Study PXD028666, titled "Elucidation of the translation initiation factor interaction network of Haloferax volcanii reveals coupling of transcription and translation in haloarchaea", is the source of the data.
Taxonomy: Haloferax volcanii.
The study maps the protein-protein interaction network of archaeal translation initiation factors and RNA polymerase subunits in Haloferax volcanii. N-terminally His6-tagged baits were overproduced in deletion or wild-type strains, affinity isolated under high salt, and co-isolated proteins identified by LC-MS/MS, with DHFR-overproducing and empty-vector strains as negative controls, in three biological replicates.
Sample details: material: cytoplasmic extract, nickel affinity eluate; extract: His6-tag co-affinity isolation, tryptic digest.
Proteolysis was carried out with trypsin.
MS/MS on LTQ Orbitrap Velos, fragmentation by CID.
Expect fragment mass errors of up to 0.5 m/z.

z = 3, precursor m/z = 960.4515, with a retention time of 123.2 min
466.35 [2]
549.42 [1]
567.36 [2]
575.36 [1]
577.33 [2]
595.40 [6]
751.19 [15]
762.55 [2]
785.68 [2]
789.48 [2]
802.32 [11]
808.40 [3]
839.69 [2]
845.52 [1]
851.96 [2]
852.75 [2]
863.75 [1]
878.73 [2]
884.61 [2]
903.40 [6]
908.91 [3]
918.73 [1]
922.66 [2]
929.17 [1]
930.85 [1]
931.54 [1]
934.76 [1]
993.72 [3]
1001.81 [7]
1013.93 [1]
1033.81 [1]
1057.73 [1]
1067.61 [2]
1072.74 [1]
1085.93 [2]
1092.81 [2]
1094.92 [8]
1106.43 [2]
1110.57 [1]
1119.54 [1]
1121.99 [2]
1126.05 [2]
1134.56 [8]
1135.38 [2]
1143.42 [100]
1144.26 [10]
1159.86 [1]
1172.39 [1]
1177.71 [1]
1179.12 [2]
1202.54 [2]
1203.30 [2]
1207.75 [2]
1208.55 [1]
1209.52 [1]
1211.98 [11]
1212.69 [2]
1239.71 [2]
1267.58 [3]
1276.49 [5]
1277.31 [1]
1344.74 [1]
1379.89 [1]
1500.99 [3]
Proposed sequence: ATGVEHPWDAISDLMFTQREEFSGR (near certain, 99%)
PTMs: none | Formula: C126H187N35O41S | Monoisotopic mass: 2878.3344 Da | Intensity explained: 64% | Residues whose order the peaks leave open: A1-T2, G3-V4, H6-P7, D9-I11, S12-D13, L14-E21, F22-R25
Annotated peaks: {"466.35": "y4", "1500.99": "y12", "751.19": "y12²⁺", "851.96": "y14²⁺", "1001.81": "y17²⁺", "1094.92": "y18²⁺", "1211.98": "y20²⁺", "1276.49": "y21²⁺", "903.40": "y23³⁺", "1207.75": "b21²⁺", "1239.71": "y10-NH3", "802.32": "y20-H2O³⁺", "567.36": "a6", "1143.42": "y19²⁺ or b20²⁺"}